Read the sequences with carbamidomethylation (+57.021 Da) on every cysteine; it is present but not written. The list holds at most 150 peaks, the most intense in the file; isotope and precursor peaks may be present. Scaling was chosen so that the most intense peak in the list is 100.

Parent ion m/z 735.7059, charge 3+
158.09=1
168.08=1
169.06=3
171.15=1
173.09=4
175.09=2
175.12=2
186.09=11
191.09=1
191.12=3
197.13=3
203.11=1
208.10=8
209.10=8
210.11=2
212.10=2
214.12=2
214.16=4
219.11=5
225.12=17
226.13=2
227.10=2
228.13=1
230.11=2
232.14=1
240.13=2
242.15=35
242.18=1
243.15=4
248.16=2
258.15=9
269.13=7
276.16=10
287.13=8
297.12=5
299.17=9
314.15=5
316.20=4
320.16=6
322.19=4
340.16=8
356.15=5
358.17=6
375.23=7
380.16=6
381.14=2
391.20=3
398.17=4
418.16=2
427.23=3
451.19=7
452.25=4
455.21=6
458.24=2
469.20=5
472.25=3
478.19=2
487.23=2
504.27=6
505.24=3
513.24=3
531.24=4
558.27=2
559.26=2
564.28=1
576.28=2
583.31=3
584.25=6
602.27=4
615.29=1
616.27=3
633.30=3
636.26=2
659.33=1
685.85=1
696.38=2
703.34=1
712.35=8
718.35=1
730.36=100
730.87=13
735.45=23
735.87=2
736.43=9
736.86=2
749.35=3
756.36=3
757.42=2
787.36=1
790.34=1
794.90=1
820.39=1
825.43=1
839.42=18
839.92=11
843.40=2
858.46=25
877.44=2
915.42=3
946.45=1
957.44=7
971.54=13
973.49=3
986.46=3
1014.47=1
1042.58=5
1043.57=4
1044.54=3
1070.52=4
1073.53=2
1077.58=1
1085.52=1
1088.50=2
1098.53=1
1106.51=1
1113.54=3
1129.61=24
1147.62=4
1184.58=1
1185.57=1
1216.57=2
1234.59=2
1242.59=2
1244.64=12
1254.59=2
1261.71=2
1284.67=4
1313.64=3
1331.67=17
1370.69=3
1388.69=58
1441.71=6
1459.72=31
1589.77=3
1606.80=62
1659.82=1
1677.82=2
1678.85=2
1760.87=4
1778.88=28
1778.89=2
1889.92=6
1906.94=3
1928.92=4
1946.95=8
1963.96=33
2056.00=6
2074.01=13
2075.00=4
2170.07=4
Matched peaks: 158.09 internal-QG-CO, 173.09 internal-TA, 186.09 internal-QG, 191.12 internal-AF-CO, 212.10 internal-QT-H2O, 214.16 a2, 219.11 internal-AF, 225.12 b2-NH3, 226.13 b2-NH3 iso1, 227.10 internal-PE, 230.11 internal-QT, 242.15 b2, 243.15 b2 iso1, 258.15 y2-H2O, 269.13 internal-GQT-H2O, 276.16 y2, 287.13 internal-GQT, 299.17 b3, 314.15 internal-QGQ, 320.16 internal-TAF, 356.15 internal-PEE, 358.17 internal-GQTA, 375.23 y3, 391.20 internal-TAFA, 427.23 b4, 455.21 internal-PEEV, 504.27 y4, 584.25 internal-PEEVE, 633.30 y5, 685.85 y13-H2O^2, 712.35 y6-H2O, 730.36 y6, 794.90 y15-H2O^2, 839.42 y16^2, 839.92 y16^2 iso1, 858.46 y7, 971.54 y8, 973.49 y19-H2O^2, 1042.58 y9, 1129.61 y10, 1244.64 y11, 1331.67 y12, 1370.69 y13-H2O, 1388.69 y13, 1441.71 y14-H2O, 1459.72 y14, 1589.77 y15-NH3, 1606.80 y15, 1659.82 y16-H2O, 1677.82 y16, 1760.87 y17-H2O, 1778.88 y17, 1889.92 y18-NH3, 1906.94 y18, 1946.95 y19-NH3, 1963.96 y19, 2074.01 y20-H2O, 2075.00 y20-H2O iso1
Best hit: LQGQTAFAGSDSALKPEEVEK
Reliability: almost certain
Monoisotopic mass: 2204.0961 Da; Cleavages seen: 18 of 20; Source protein: Phosphate-binding protein (pstS1, A0ABY3Z5U7); Position in protein: 100-120; Protein's organism: Streptomyces rimosus; Neutral mass: 2204.096 Da; Cleavage: one end was not made by the enzyme

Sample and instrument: Taxon: Streptomyces rimosus subsp. rimosus. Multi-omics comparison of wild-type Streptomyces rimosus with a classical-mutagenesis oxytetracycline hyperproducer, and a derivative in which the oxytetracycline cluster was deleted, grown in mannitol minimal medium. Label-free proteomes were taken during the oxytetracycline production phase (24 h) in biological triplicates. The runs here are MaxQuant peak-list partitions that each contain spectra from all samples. Conditions of this sample: material: cells. The digestion used trypsin. Data were collected on Q Exactive HF. Fragments with a clear isotope pattern were recalculated as singly charged ions.